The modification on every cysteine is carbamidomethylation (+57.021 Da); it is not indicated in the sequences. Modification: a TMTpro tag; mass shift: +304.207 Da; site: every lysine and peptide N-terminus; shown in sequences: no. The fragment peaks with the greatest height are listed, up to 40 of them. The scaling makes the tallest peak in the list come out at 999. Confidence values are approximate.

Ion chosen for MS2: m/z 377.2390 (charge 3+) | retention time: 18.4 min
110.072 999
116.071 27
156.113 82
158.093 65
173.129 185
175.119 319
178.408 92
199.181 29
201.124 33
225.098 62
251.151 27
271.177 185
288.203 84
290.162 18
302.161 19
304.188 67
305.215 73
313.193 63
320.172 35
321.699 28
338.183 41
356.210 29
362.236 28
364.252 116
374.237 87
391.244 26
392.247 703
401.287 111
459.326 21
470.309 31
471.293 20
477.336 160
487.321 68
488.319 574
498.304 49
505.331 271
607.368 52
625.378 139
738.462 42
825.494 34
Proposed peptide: SLHSIIR
Reliability: high, 99%
PTMs: only the fixed ones; Monoisotopic mass: 1128.6940 Da; Precursor error: +1.0 ppm; Explained intensity: 90%; Bond coverage: 6 of 6; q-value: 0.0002; Organism: Homo sapiens; Precursor neutral mass: 1128.695 Da; Stretches of unproven order: none
Fragment annotation:
mz,ion
110.07,H immonium
158.09,y1-NH3
173.13,int. SI-CO
175.12,y1
201.12,int. SI
225.10,int. HS
251.15,int. LH
271.18,y2-NH3
288.20,y2
304.19,y5-H2O++
305.22,cleaved tag
313.19,y5++
320.17,int. LHS-H2O
321.70,b3++
338.18,int. LHS
356.21,b4-H2O++
364.25,a1
392.25,b1
401.29,y3
470.31,y4-H2O
471.29,y4-NH3
477.34,a2
487.32,b2-H2O
488.32,y4
505.33,b2
607.37,y5-H2O
625.38,y5
738.46,y6

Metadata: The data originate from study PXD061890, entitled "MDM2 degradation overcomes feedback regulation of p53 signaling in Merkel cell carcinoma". Organism(s): Homo sapiens. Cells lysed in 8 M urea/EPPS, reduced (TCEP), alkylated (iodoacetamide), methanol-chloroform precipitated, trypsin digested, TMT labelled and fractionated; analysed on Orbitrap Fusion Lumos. Digestion: trypsin. Measured on Orbitrap Fusion Lumos (HCD).